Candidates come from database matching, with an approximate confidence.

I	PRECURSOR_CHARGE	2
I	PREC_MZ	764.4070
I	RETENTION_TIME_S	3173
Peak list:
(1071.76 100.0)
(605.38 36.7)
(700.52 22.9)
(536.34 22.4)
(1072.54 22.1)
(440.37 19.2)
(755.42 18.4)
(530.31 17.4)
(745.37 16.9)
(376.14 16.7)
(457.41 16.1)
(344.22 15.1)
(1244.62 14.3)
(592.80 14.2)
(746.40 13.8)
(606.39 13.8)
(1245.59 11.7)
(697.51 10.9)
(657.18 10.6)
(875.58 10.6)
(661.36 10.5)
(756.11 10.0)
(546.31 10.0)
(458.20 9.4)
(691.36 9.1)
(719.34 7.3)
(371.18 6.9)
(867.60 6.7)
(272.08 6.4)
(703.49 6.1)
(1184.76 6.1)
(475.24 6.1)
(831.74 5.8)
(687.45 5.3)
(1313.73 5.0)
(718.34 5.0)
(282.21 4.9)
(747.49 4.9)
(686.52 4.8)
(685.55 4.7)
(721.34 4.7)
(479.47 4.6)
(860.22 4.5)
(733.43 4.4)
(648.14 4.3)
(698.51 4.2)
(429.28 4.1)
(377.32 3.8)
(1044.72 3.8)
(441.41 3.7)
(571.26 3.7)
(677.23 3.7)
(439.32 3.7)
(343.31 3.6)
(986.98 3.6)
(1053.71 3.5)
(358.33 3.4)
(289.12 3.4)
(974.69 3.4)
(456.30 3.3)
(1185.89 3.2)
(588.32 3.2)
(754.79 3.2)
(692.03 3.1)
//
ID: TIQ(+0.98)LPVDVDAAQTR (confident)
Molecular formula: C65H110N18O24 | Calculated mass: 1526.7940 Da | Precursor mass error: +3.5 ppm | Cleavages seen: 8 of 13 | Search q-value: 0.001 | Species: Acidithiobacillus caldus | Precursor neutral mass: 1526.799 Da | Order not fixed by the main ion series: T1-I2, D7-V8, A11-R14
Fragment annotation:
1071.76 → y10
536.34 → b5-H2O or y10 2+
440.37 → b4-NH3
755.42 → p-H2O 2+
457.41 → b4
344.22 → b3
592.80 → y11 2+
875.58 → y8
661.36 → y6
546.31 → y5
867.60 → b8
1184.76 → y11
475.24 → y4
1313.73 → y12
441.41 → b4-NH3 M+1
439.32 → b4-H2O
974.69 → y9
1185.89 → y11 M+1

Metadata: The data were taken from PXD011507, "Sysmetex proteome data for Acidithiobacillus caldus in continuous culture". Sample from Acidithiobacillus caldus. Acetone-precipitated proteins dissolved in urea/thiourea, reduced with DTT, alkylated with iodoacetamide, digested with LysC then trypsin, desalted on STAGE tips; nano-LC with a 180 min gradient, Orbitrap MS/MS, positive mode, data-dependent acquisition. Sample details: strain: DSM 8584; genome: GCF_000175575.2; setting: axenic continuous culture, 38 °C; medium: Mackintosh basal salt medium with 5 mM potassium tetrathionate, pH 2.0. Digested with trypsin. Spectra were recorded on LTQ Orbitrap Elite using CID fragmentation. MS2 resolution: low (0.5 m/z tolerance).